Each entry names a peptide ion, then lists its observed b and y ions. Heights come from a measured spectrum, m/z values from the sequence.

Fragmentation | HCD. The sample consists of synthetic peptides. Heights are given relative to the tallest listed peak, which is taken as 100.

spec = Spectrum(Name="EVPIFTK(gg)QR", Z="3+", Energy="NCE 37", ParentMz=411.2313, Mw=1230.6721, mz_values=[175.119,229.118,303.178,545.315,646.363,793.432,906.516], intensity_values=[33,10,35,20,40,100,29], ion=["y1","b2","y2","y3","y4","y5","y6"])

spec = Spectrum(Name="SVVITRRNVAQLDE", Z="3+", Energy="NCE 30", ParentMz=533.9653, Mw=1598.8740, mz_values=[148.060,187.108,263.087,286.176,513.314,548.833,601.318,612.862,656.409,657.860,669.404,707.394,726.918], intensity_values=[39,14,20,2,2,10,2,62,6,10,33,55,100], ion=["y1","b2","y2","b3","b9^2","b10^2","y10^2","b11^2","b6","y11^2","b12^2","y12^2","b13^2"])

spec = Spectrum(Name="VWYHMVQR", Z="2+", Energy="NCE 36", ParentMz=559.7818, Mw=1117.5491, mz_values=[175.119,267.147,286.155,303.178,335.676,402.246,408.697,417.208,449.218,510.248,533.286,586.277,670.345,816.386,833.409,1019.488], intensity_values=[28,3,42,9,57,24,1,18,1,7,78,1,84,10,100,10], ion=["y1","y4^2","b2","y2","y5^2","y3","b6^2","y6^2","b3","y7^2","y4","b4","y5","b6","y6","y7"])

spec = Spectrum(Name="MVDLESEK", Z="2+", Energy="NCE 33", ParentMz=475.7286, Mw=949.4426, mz_values=[147.113,231.116,276.155,346.143,363.187,492.230,605.314,720.341,819.409], intensity_values=[14,16,9,7,31,13,24,100,40], ion=["y1","b2","y2","b3","y3","y4","y5","y6","y7"])

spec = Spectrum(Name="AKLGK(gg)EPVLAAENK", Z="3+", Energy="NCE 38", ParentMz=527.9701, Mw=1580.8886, mz_values=[147.113,200.139,261.156,313.223,323.182,370.245,390.198,421.243,461.235,532.273,612.383,645.357,741.425,744.425,838.478,841.478,937.547,970.520], intensity_values=[13,38,72,15,1,4,19,7,57,87,10,100,35,15,3,32,12,6], ion=["y1","b2","y2","b3","y6^2","b4","y3","y8^2","y4","y5","b5","y6","b6","y7","b7","y8","b8","y9"])

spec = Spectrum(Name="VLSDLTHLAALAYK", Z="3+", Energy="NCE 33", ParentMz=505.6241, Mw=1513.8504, mz_values=[147.113,213.160,300.192,310.176,381.213,443.761,494.285,511.287,550.827,565.334,603.348,608.340,636.372,651.856,708.398,749.456,886.515,987.562,1100.646,1215.673], intensity_values=[43,35,2,55,23,31,27,1,14,10,2,12,29,100,29,26,23,12,2,1], ion=["y1","b2","b3","y2","y3","y8^2","y9^2","b10^2","y10^2","y5","b12^2","y11^2","y6","y12^2","y13^2","y7","y8","y9","y10","y11"])

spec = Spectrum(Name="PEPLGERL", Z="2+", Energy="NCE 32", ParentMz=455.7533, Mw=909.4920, mz_values=[132.102,227.103,288.203,294.179,342.706,417.246,474.267,587.351,684.404,813.446], intensity_values=[2,23,3,1,22,1,27,19,100,8], ion=["y1","b2","y2","y5^2","y6^2","y3","y4","y5","y6","y7"])

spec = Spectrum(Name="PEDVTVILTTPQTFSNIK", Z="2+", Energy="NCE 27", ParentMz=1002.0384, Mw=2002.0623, mz_values=[147.113,227.103,260.197,342.130,374.240,441.198,461.272,542.246,608.340,641.314,709.388,754.398,837.446,867.482,934.499,968.530,1035.547,1069.578,1136.595,1249.679,1362.763,1461.831,1562.879,1661.947,1776.974], intensity_values=[2,11,1,45,2,46,9,29,5,47,9,40,4,15,78,7,48,1,86,100,92,25,27,4,1], ion=["y1","b2","y2","b3","y3","b4","y4","b5","y5","b6","y6","b7","y7","b8","y8","b9","y9","b10","y10","y11","y12","y13","y14","y15","y16"])

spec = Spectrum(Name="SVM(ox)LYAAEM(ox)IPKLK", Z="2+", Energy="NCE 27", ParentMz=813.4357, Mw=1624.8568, mz_values=[147.113,187.108,260.197,334.143,388.292,447.227,485.345,590.326,598.429,610.291,646.868,681.328,720.385,740.383,745.464,752.365,769.920,874.507,945.544,1016.581,1028.443,1141.527,1179.644,1292.728,1439.764,1479.759], intensity_values=[12,9,10,77,1,43,78,5,10,17,7,14,69,2,10,8,2,25,55,100,10,10,61,29,5,5], ion=["y1","b2","y2","b3","y3","b4","y4","y10^2","y5","b5","y11^2","b6","y12^2","b13^2","y6","b7","y13^2","y7","y8","y9","b9","b10","y10","y11","y12","b13"])

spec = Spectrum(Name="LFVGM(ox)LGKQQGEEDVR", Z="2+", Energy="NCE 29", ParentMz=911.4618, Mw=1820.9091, mz_values=[175.119,261.160,274.187,360.228,389.214,417.250,518.257,564.285,573.281,629.823,677.369,703.341,704.321,731.851,734.391,781.386,832.380,854.920,862.486,960.438,990.544,1088.533,1118.603,1145.555,1258.639,1405.674,1462.695,1548.736,1561.764], intensity_values=[18,32,100,4,8,3,8,5,3,11,4,6,19,29,3,32,21,10,6,27,6,14,5,52,23,4,13,19,3], ion=["y1","b2","y2","b3","y3","b4","y4","b5","y10^2","y11^2","b6","y12^2","y6","y13^2","b7","y14^2","y7","y15^2","b8","y8","b9","y9","b10","y10","y11","y12","y13","b14","y14"])

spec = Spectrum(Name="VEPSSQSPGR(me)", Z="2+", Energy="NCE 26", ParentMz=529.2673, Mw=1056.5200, mz_values=[229.118,343.209,415.212,430.241,479.733,558.299,645.331,732.363,829.416], intensity_values=[9,2,100,3,1,1,3,2,17], ion=["b2","y3","y8^2","y4","y9^2","y5","y6","y7","y8"])